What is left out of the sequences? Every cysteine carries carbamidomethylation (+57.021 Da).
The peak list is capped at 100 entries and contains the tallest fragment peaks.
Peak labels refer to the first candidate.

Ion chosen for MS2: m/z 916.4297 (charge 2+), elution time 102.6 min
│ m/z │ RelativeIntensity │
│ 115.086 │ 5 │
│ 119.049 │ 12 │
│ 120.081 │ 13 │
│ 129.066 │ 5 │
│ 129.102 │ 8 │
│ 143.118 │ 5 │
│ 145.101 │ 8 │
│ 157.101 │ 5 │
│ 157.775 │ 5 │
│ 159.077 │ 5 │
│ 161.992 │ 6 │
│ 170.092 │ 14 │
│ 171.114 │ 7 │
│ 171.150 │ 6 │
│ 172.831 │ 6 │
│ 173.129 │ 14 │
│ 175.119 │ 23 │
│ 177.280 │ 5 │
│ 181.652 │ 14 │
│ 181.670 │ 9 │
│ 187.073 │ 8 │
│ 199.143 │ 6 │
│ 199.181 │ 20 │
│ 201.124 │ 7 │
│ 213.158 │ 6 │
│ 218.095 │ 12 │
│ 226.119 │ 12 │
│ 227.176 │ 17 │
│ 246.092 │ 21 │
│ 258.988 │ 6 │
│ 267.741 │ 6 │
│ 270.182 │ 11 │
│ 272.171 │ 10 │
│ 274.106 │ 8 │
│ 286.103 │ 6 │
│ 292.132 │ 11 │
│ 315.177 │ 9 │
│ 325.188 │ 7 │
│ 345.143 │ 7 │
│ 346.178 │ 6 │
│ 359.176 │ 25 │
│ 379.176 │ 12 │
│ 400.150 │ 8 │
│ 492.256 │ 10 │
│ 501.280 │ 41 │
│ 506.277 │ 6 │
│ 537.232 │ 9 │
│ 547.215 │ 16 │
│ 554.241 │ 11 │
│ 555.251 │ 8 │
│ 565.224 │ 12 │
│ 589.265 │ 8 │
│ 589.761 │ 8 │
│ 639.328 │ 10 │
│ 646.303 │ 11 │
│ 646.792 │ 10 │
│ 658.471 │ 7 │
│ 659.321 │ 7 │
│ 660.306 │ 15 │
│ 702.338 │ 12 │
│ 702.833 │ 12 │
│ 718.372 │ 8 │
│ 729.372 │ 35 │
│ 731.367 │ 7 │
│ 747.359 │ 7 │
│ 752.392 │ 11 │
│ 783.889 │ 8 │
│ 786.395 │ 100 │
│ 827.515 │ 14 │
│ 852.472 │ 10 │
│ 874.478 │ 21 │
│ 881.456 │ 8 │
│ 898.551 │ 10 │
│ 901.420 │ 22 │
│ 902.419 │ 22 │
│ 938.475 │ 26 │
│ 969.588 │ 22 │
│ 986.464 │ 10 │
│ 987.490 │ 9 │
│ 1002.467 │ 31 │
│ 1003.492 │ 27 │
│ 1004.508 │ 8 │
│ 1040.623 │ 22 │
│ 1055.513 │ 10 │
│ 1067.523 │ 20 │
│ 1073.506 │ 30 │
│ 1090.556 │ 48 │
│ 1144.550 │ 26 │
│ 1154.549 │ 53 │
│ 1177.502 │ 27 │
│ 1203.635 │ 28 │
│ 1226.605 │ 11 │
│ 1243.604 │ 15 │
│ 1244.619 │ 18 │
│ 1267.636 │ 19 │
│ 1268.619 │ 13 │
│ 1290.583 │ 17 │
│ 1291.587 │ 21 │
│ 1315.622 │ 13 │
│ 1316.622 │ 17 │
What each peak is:
ion	m/z
y1	175.119
y3	379.176
y4	492.256
y5	639.328
y7	881.456
y8	938.475
y9	1067.523
y10	1154.549
y11	1267.636
b2	159.077
b3	274.106
b6	565.224
y3-CH4SO	315.177
y8-CH4SO	874.478
y10-CH4SO	1090.556
y11-CH4SO	1203.635
b5-H2O	400.150
b6-H2O	547.215
b7-H2O	660.306
a6	537.232
Imm-F	120.081
Best hit: TGDSGFLSEGELFIM[Oxidation]GR (0.99)
PTMs: oxidation on M15; Formula: C79H122N20O28S; Monoisotopic mass: 1830.8458 Da; Bond coverage: 11 of 16; Protein: Putative fatty-acid--CoA ligase fadD25 (fadD25, P9WQ45); Location: 448-464; Order taken from the database: T1-G2, S4-F6, E11-L12, M15-G16
Likely co-fragmented peptide: NMITGAAQM[Oxidation]DGAILVVAATDGPMPQTR (3+), giving b2 246.092, b3 359.176, y4 501.280, b7 659.321, y6 729.372, y7 786.395, y8 901.420, y9 1002.467, y10 1073.506, y11 1144.550, b12 1177.502, y12 1243.604, b13 1290.583

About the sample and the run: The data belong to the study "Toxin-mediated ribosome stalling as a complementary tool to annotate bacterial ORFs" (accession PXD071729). In terms of species, the sample is from Mycobacterium tuberculosis H37Rv. Digest: trypsin. Note that the instrument was Orbitrap Eclipse.